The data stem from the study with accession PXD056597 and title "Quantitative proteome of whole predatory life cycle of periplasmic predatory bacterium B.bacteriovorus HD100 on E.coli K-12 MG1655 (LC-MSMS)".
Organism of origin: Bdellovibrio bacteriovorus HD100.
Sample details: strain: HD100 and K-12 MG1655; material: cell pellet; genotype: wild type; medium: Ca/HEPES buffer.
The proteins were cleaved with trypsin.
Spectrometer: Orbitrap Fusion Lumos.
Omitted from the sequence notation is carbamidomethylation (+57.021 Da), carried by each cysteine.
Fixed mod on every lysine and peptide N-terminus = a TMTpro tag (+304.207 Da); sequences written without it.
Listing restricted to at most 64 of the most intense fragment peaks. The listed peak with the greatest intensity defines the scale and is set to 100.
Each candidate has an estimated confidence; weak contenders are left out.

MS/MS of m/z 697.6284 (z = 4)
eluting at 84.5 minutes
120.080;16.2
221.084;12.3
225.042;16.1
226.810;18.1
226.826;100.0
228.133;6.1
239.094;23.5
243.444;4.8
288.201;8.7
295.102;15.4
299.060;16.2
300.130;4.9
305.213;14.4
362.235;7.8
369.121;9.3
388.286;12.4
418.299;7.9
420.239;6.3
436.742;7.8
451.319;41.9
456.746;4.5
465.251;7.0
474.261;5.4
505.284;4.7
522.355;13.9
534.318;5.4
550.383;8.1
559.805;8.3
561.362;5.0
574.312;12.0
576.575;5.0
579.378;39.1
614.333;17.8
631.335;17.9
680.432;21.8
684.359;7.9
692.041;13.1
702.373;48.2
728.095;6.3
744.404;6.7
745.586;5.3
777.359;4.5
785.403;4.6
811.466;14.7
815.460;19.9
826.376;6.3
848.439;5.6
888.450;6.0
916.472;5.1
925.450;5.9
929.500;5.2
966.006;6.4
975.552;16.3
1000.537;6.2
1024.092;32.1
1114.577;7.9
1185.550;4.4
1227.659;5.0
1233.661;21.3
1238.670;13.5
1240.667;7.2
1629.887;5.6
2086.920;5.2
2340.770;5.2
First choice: GPDGALGGANLGTSDLLYMTGAK (prob. 0.99)
Molecular formula: C109[13C]14H201N27[15N]4O39S | Monoisotopic mass: 2786.4770 Da | Precursor error: +2.7 ppm | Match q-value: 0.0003 | Protein's organism: Bdellovibrio bacteriovorus | Observed mass: 2786.484 Da | Order taken from the database: P2-D3, G12-Y18
Fragment ions:
mz,ion
451.32,y1
522.36,y2
579.38,y3
680.43,y4
811.47,y5
362.24,b1
574.31,b3
631.34,b4
702.37,b5
815.46,b6
929.50,b8
1000.54,b9
1114.58,b10
1227.66,b11
684.36,b5-18
228.13,int(LGG)
300.13,int(GGAN)
305.21,intact tag